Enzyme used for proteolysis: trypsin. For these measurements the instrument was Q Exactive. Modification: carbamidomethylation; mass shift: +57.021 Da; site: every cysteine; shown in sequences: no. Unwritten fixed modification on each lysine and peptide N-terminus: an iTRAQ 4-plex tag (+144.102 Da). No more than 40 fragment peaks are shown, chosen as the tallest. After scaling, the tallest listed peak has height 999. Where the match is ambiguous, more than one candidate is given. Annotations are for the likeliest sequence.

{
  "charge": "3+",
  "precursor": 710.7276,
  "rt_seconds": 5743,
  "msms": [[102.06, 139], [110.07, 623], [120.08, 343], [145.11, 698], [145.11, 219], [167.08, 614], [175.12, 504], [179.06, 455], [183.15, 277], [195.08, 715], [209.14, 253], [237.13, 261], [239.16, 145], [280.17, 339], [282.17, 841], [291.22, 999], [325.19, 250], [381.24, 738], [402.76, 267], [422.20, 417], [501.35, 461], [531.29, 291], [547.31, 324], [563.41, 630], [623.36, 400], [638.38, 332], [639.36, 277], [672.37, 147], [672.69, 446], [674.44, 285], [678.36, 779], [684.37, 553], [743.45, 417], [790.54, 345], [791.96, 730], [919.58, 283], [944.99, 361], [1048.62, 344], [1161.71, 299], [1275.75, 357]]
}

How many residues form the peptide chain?
Residues: 14.

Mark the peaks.
291.22 = y1, 563.41 = y2, 790.54 = y4, 919.58 = y5, 1048.62 = y6, 1161.71 = y7, 1275.75 = y8, 638.38 = y8 2+, 743.45 = y10 2+, 282.17 = b1, 381.24 = b2, 674.44 = y3-NH3, 547.31 = b4-H3PO4, 325.19 = PLN internal, 102.06 = immonium E, 110.07 = immonium H, 145.11 = cleaved tag

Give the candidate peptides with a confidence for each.
- HVPS(+79.97)PLNLEEVQKK	99%

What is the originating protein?
SH3-containing GRB2-like protein 3-interacting protein 1 (Sgip1, Q8VD37), residues 368 to 381.

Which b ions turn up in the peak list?
b1 and b2.

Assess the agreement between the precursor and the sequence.
We calculate m/z 710.7277, so the error is -0.1 ppm.